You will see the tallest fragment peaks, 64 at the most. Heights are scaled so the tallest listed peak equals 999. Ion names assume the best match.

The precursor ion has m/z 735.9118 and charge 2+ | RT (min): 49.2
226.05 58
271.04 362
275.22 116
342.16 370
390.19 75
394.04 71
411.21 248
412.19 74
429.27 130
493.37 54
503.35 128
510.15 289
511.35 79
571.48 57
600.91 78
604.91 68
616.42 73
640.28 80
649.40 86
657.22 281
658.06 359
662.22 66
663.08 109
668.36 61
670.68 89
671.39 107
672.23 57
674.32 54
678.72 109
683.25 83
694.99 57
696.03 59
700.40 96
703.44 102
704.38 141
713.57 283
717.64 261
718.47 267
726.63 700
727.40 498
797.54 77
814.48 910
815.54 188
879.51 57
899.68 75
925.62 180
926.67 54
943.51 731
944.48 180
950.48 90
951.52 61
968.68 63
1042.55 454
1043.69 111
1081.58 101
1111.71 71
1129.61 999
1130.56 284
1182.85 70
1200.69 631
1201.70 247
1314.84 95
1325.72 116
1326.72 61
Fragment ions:
275.22 y(2) +KK
390.19 y(3) +D
503.35 y(4) +I
616.42 y(5) +L
814.48 y(7) +PT
943.51 y(8) +E
1042.55 y(9) +V
1129.61 y(10) +S
1200.69 y(11) +A
600.91 y(11)²⁺
1314.84 y(12) +N
658.06 y(12)²⁺
271.04 b(2) +[Carbamidomethyl]-VN
342.16 b(3) +A
429.27 b(4) +S
657.22 b(6) +VE
968.68 b(9) +PTL
1081.58 b(10) +I
663.08 b(12)²⁺ +DK
700.40 y(6)-NH3
797.54 y(7)-NH3
925.62 y(8)-H2O
1111.71 y(10)-H2O
411.21 b(4)-H2O
510.15 b(5)-H2O
640.28 b(6)-NH3
950.48 b(9)-H2O
726.63 precursor-H2O²⁺
815.54 y(7) isotope
926.67 y(8)-H2O isotope
944.48 y(8) isotope
1043.69 y(9) isotope
1130.56 y(10) isotope
1201.70 y(11) isotope
Putative IDs: {"[Carbamidomethyl]-VNASVEPTLIDKK": "probable, 85%"}
PTMs: carbamidomethylation on the N-terminus
Precursor error: +0.1 ppm
Bonds covered: 11 of 12
Organism: Staphylococcus aureus
Neutral mass: 1469.809 Da

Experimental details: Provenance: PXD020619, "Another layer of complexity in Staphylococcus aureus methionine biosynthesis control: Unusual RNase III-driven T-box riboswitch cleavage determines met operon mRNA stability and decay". The sample derives from Staphylococcus aureus subsp. aureus str. Newman. The sample: strain: Newman; material: cells; medium: chemically defined medium without methionine; treatment: methionine addition after methionine deprivation; dose: 10 mM methionine; time: 240 min after methionine addition; method: Orbitrap Elite, label-free. Digestion: trypsin. Fragmentation was done with CID. Expect fragment mass errors of up to 0.5 m/z.